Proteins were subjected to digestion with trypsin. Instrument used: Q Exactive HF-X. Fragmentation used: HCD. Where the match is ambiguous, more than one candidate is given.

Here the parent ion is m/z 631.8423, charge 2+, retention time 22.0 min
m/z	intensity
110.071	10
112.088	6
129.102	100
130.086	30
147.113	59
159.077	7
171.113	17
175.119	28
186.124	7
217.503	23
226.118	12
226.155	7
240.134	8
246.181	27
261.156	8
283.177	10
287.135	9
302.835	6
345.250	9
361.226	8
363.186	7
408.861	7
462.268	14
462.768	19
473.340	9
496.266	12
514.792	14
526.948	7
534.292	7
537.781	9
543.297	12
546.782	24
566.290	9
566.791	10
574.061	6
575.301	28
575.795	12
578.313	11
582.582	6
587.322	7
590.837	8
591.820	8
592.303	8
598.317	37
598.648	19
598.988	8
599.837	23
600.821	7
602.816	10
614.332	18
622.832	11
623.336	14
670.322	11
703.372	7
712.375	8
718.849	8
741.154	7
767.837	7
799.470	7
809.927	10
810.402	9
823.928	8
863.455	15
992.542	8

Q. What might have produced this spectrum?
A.
#1 LGTGANM(+15.99)EKVVK (confident, 99%)

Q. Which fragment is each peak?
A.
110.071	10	?
112.088	6	?
129.102	100	y1-H2O
130.086	30	y1-NH3
147.113	59	y1
159.077	7	?
171.113	17	b2
175.119	28	?
186.124	7	?
217.503	23	?
226.118	12	?
226.155	7	?
240.134	8	?
246.181	27	y2
261.156	8	?
283.177	10	?
287.135	9	internal GTGA
302.835	6	?
345.250	9	y3
361.226	8	?
363.186	7	?
408.861	7	?
462.268	14	?
462.768	19	?
473.340	9	y4
496.266	12	y9++
514.792	14	y10-CH4SO++
526.948	7	?
534.292	7	?
537.781	9	y10-H2O++
543.297	12	y11-CH4SO++
546.782	24	y10++
566.290	9	y11-H2O++
566.791	10	y11-NH3++
574.061	6	?
575.301	28	y11++
575.795	12	?
578.313	11	?
582.582	6	?
587.322	7	?
590.837	8	?
591.820	8	?
592.303	8	?
598.317	37	?
598.648	19	?
598.988	8	?
599.837	23	?
600.821	7	?
602.816	10	?
614.332	18	?
622.832	11	prec-H2O++
623.336	14	prec-NH3++
670.322	11	?
703.372	7	?
712.375	8	?
718.849	8	?
741.154	7	?
767.837	7	?
799.470	7	y7-CH4SO
809.927	10	?
810.402	9	?
823.928	8	?
863.455	15	y7
992.542	8	?

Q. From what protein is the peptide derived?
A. HECT domain E3 ubiquitin protein ligase 4 (Hectd4, E9Q2E4), residues 1982 to 1993.

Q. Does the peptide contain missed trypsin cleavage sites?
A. Missed after K9; count 1.

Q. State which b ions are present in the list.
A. b2.

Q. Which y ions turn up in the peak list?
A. y1, y2, y3, y4, y7, y9, y10 and y11.